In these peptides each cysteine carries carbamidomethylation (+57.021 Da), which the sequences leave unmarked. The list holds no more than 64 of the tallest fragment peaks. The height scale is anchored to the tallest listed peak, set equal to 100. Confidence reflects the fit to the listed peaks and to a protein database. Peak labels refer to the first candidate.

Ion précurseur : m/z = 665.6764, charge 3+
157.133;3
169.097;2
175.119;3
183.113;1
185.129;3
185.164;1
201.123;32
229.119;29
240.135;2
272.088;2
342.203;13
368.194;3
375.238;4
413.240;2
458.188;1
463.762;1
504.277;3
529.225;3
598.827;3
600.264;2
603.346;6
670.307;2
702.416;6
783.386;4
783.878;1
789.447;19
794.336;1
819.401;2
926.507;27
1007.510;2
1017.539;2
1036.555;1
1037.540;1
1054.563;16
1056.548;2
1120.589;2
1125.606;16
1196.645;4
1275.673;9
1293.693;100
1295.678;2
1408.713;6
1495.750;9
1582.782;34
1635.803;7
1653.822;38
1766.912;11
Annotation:
m/z 175.119: y1+
m/z 375.238: y3+
m/z 504.277: y4+
m/z 603.346: y5+
m/z 702.416: y6+
m/z 789.447: y7+
m/z 926.507: y8+
m/z 463.762: y8++
m/z 1054.563: y9+
m/z 1125.606: y10+
m/z 1196.645: y11+
m/z 598.827: y11++
m/z 1293.693: y12+
m/z 1408.713: y13+
m/z 1495.750: y14+
m/z 1582.782: y15+
m/z 1653.822: y16+
m/z 1766.912: y17+
m/z 229.119: b2+
m/z 342.203: b3+
m/z 413.240: b4+
m/z 1036.555: y9-H2O+
m/z 1037.540: y9-NH3+
m/z 1275.673: y12-H2O+
m/z 783.386: y15-NH3++
m/z 1635.803: y16-H2O+
m/z 201.123: a2+
m/z 157.133: int. LA-CO
m/z 169.097: int. PA
m/z 185.129: int. LA
m/z 240.135: int. PAA
m/z 368.194: int. PAAQ
Top hit: DLLASSDPAAQHSVVESLR, 0.99
Mods: none | Molecular formula: C84H139N25O31 | Calculated mass: 1994.0069 Da | Mass error: +0.2 ppm | Explained intensity: 94% | Protein's organism: Trichoplusia ni

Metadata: The study's record names Spodoptera frugiperda and Trichoplusia ni. Experimental condition: strain: High Five; material: cells; extract: tryptic peptides, high pH reversed-phase prefractionated; method: MaxQuant Andromeda peak list, HCD FTMS. Cleaved with trypsin. Fragment m/z values are singly charged equivalents where a charge could be assigned, and as recorded otherwise.